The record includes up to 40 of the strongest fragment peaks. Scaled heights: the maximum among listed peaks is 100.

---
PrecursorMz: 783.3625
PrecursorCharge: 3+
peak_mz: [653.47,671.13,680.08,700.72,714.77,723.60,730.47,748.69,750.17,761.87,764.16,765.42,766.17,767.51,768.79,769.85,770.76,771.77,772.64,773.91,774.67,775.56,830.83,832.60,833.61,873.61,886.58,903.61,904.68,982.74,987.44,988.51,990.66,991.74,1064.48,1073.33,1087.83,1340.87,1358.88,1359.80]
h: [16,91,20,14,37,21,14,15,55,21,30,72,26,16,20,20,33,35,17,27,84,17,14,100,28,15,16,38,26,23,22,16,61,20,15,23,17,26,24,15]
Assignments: 832.60 y8 | 903.61 y9 | 990.66 y10 | 773.91 y16++ | 830.83 y17++ | 873.61 b8 | 1087.83 b10 | 1358.88 b13 | 680.08 b13++ | 723.60 b14++ | 1073.33 b21++ | 671.13 b13-H2O++ | 714.77 b14-H2O++ | 750.17 b15-H2O++ | 833.61 y8 iso1 | 904.68 y9 iso1 | 991.74 y10 iso1 | 1359.80 b13 iso1
Assignment: EVEDSELADVATVSAGNNDEVGK, probability 90%
Modified residues: none
Calculated mass: 2347.0663 Da
Precursor mass error: -0.3 ppm
Bond coverage: 8 of 22

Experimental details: The sample derives from Selaginella moellendorffii. The sample: run type: fraction series; material: green tissue; extract: native protein extract, size exclusion chromatography; fraction: SEC fraction 20. Protease for the digest: trypsin. The experiment used Orbitrap Fusion Lumos as its mass spectrometer. Fragment masses are of low resolution, good to about 0.5 m/z.